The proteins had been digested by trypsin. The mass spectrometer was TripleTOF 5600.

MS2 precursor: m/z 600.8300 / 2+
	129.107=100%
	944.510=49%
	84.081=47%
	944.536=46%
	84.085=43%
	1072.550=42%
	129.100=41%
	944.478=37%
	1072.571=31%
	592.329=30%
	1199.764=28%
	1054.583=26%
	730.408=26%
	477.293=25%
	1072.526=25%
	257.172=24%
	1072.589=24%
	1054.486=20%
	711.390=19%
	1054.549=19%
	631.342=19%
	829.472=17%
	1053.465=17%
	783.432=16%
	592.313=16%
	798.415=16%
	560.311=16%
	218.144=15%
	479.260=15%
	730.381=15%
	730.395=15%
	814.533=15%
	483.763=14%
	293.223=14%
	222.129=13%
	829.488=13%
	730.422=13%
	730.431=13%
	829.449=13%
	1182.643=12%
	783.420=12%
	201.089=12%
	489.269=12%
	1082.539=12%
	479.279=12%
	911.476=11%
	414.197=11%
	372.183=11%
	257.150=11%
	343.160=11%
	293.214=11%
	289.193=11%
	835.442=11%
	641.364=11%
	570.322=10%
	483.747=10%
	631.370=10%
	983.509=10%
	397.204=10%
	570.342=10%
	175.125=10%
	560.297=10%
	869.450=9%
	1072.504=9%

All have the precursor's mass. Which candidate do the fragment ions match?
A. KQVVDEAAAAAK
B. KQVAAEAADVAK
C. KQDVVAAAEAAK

C (KQDVVAAAEAAK). Matched b and y ions per candidate: 6 for A, 4 for B and 13 for C.

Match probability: 99%
Fragment annotation: 84.081 is Imm-K-NH3 | 129.100 is y1-H2O | 343.160 is int. QDV | 372.183 is b3 | 483.747 is b10-NH3++ | 489.269 is y5 | 560.297 is y6 | 570.322 is b5 | 592.313 is p-NH3++ | 631.342 is y7 | 641.364 is b6 | 730.408 is y8 | 783.432 is b8 | 829.472 is y9 | 944.510 is y10 | 983.509 is b10 | 1054.549 is b11 | 1072.571 is y11